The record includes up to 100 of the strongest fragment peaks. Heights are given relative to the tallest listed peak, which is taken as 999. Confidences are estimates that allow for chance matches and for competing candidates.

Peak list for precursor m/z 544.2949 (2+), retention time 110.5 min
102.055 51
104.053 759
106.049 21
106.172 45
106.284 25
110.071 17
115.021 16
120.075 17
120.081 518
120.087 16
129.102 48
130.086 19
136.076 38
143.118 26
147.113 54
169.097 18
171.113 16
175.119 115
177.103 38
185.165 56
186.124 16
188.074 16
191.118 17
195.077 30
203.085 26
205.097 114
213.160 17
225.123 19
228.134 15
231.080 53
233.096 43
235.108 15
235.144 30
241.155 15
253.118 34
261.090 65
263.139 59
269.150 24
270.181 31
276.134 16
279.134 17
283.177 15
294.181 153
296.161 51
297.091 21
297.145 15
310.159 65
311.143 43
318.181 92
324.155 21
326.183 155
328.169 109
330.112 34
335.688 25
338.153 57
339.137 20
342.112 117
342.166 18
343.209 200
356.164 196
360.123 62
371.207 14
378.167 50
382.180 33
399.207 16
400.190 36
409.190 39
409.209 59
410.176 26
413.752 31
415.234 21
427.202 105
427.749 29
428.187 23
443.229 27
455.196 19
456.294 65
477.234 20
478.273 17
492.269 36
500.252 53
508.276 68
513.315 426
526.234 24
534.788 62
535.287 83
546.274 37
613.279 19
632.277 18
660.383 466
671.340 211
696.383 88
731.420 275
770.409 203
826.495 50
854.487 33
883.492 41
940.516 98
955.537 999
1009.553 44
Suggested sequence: FGLVYVDFK - 99%
Modifications: none; Formula: C55H78N10O13; Precursor mass error: +0.2 ppm; Share of listed intensity explained: 24%; Bonds covered: 8 of 8; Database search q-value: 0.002; Neutral mass: 1086.575 Da; Order taken from the database: none
Peak assignments: imm. F (120.081) | y1-H2O (129.102) | y1-NH3 (130.086) | imm. Y (136.076) | y1 (147.113) | a2 (177.103) | b2 (205.097) | internal GLV (270.181) | y2 (294.181) | b3 (318.181) | internal YVD (378.167) | y3 (409.209) | internal VYVD (477.234) | y4 (508.276) | prec-H2O++ (535.287) | y5 (671.340) | y6 (770.409) | y7 (883.492) | y8 (940.516)

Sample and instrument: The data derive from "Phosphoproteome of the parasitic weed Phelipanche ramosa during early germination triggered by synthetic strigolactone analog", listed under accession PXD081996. Phenol protein extraction with phosphatase inhibitors, SP3 trypsin digestion, TiO2 phosphopeptide enrichment; nanoLC (PepMap Neo C18, 120 min gradient) on Orbitrap Exploris 240, data-dependent HCD, label-free. The sample: organism: Phelipanche ramosa; material: seeds. Proteins were cut into peptides with trypsin. Spectra were recorded on Orbitrap Exploris 240 using HCD fragmentation.